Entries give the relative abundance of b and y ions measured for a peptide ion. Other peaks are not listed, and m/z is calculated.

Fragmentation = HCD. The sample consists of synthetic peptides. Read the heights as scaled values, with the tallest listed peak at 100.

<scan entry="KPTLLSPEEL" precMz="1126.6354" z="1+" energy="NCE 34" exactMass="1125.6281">
<mz>132.102 226.155 261.145 327.203 390.187 440.287 487.240 553.371 574.272 640.403 737.456 800.440 866.498 995.541 998.540</mz>
<rel>1 35 1 10 1 25 35 61 15 100 4 2 7 15 5</rel>
<assignment>"y1" "b2" "y2" "b3" "y3" "b4" "y4" "b5" "y5" "b6" "b7" "y7" "b8" "b9" "y9"</assignment>
</scan>

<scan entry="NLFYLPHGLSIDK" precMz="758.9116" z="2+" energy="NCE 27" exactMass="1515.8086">
<mz>147.113 228.134 262.140 375.203 385.214 433.740 462.256 490.282 538.266 571.814 575.340 632.361 645.348 651.350 701.890 769.420 866.473 885.462 979.557 1055.567 1142.620 1255.683 1289.689 1370.710</mz>
<rel>5 29 5 55 1 5 6 2 23 4 2 10 20 6 5 8 100 2 30 2 43 1 23 2</rel>
<assignment>"y1" "b2" "y2" "b3" "y7++" "y8++" "y4" "y9++" "b4" "y10++" "y5" "y6" "y11++" "b5" "y12++" "y7" "y8" "b7" "y9" "b9" "y10" "b11" "y11" "b12"</assignment>
</scan>

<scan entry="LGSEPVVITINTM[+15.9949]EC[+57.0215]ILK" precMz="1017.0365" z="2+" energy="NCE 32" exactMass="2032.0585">
<mz>147.113 171.113 258.145 260.197 373.281 387.187 484.240 533.312 569.286 583.309 662.354 682.377 795.461 809.390 823.946 896.509 910.437 960.494 1024.480 1137.564 1238.612 1351.696 1450.764 1549.833 1646.886</mz>
<rel>11 20 28 16 4 27 10 22 13 27 13 28 9 12 11 3 18 28 58 39 100 83 45 11 29</rel>
<assignment>"y1" "b2" "b3" "y2" "y3" "b4" "b5" "y4" "y9++" "b6" "y5" "b7" "b8" "y6" "y14++" "b9" "y7" "y17++" "y8" "y9" "y10" "y11" "y12" "y13" "y14"</assignment>
</scan>

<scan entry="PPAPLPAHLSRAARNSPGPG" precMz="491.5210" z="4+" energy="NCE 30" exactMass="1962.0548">
<mz>173.092 195.113 230.114 266.150 327.166 363.203 391.221 440.569 476.287 491.762 496.599 534.294 535.279 546.306 566.645 569.330 590.324 591.821 597.664 622.675 644.377 660.350 695.869 744.395 800.937 849.463 884.982</mz>
<rel>15 2 1 9 2 8 4 19 25 100 31 3 8 2 23 1 10 29 37 12 10 29 14 69 6 38 6</rel>
<assignment>"y2" "b2" "y3" "b3" "y4" "b4" "b8++" "y13+++" "b5" "y10++" "y15+++" "y16+++" "y11++" "b16+++" "y17+++" "b11++" "y18+++" "y12++" "b18+++" "y19+++" "b7" "y13++" "y14++" "y15++" "y16++" "y17++" "y18++"</assignment>
</scan>

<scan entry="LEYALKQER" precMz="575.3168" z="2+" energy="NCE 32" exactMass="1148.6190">
<mz>175.119 243.134 280.661 304.162 337.203 372.722 406.197 432.220 454.253 477.234 518.775 560.315 590.318 673.399 744.436 907.500 1036.542</mz>
<rel>13 68 2 5 10 16 18 24 100 11 30 42 2 37 38 50 9</rel>
<assignment>"y1" "b2" "y4++" "y2" "y5++" "y6++" "b3" "y3" "y7++" "b4" "y8++" "y4" "b5" "y5" "y6" "y7" "y8"</assignment>
</scan>

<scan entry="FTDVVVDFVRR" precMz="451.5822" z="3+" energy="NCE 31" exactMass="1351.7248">
<mz>175.119 249.123 289.182 346.696 364.150 396.230 445.764 495.298 552.812 577.357 603.336 692.384 791.452 890.521</mz>
<rel>11 9 27 2 3 9 30 44 100 6 71 4 4 2</rel>
<assignment>"y1" "b2" "y4++" "y5++" "b3" "y6++" "y7++" "y8++" "y9++" "y4" "y10++" "y5" "y6" "y7"</assignment>
</scan>

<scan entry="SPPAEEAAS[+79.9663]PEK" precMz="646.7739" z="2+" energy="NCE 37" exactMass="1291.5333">
<mz>147.113 185.092 276.155 282.145 353.182 373.208 482.225 540.207 603.258 611.244 682.281 753.341 811.323 940.366 1108.456</mz>
<rel>26 100 7 25 11 61 5 11 23 9 16 5 8 6 81</rel>
<assignment>"y1" "b2" "y2" "b3" "b4" "y3" "b5" "y4" "y11++" "y5" "y6" "b8" "y7" "y8" "y10"</assignment>
</scan>

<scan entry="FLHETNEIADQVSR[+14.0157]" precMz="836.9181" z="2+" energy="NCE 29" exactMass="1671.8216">
<mz>189.135 276.167 375.235 398.219 503.294 527.261 528.261 618.321 628.309 689.358 699.338 706.842 742.352 763.384 802.442 871.394 931.484 984.479 1045.527 1055.516 1146.575 1170.543 1275.618 1412.676</mz>
<rel>5 4 1 39 15 18 4 8 8 22 1 100 3 7 15 9 7 6 19 2 38 3 29 4</rel>
<assignment>"y1" "y2" "y3" "b3" "y4" "b4" "b9++" "y5" "b5" "y6" "b12++" "y12++" "b6" "y13++" "y7" "b7" "y8" "b8" "y9" "b9" "y10" "b10" "y11" "y12"</assignment>
</scan>

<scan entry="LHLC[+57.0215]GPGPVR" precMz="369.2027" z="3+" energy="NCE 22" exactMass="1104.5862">
<mz>175.119 186.124 251.150 262.636 263.161 274.187 291.147 291.672 339.673 364.234 368.184 371.240 371.687 428.262 496.758 524.265 525.314 581.286 735.361</mz>
<rel>12 27 18 2 55 7 6 7 5 11 5 80 1 100 2 6 30 85 8</rel>
<assignment>"y1" "y3++" "b2" "b4++" "y5++" "y2" "b5++" "y6++" "b6++" "b3" "b7++" "y3" "y7++" "y4" "y9++" "b4" "y5" "b5" "b7"</assignment>
</scan>